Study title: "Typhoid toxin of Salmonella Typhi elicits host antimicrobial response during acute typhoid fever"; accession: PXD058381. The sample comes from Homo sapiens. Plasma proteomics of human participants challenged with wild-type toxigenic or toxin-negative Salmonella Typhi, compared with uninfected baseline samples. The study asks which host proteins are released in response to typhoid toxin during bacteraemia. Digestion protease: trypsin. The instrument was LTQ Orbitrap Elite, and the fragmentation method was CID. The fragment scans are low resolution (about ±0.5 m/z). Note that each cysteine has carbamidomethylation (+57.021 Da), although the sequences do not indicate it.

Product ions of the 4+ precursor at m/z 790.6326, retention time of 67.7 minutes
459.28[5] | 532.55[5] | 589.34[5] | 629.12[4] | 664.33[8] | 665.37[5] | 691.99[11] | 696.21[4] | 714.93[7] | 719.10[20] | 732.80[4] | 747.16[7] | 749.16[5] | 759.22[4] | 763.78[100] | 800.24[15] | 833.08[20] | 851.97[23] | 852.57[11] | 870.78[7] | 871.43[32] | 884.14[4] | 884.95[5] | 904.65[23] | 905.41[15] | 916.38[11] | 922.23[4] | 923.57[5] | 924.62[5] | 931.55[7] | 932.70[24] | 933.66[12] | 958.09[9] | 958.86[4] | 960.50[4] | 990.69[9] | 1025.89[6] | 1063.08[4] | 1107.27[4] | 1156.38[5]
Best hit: (fo)-FLCTGGVSPYADPNTCRGDSGGPLIVHKR
Probability correct: 30%
Ion assignments:
459.28[5] none | 532.55[5] y10^2 | 589.34[5] b5-H2O | 629.12[4] none | 664.33[8] b6 | 665.37[5] none | 691.99[11] none | 696.21[4] none | 714.93[7] none | 719.10[20] none | 732.80[4] none | 747.16[7] none | 749.16[5] none | 759.22[4] none | 763.78[100] none | 800.24[15] none | 833.08[20] y23^3 | 851.97[23] y24^3 | 852.57[11] none | 870.78[7] none | 871.43[32] none | 884.14[4] y16^2 | 884.95[5] b16^2 | 904.65[23] y26^3 | 905.41[15] none | 916.38[11] none | 922.23[4] none | 923.57[5] none | 924.62[5] none | 931.55[7] none | 932.70[24] y17^2 | 933.66[12] none | 958.09[9] y27^3 | 958.86[4] none | 960.50[4] none | 990.69[9] none | 1025.89[6] none | 1063.08[4] none | 1107.27[4] y20^2 | 1156.38[5] none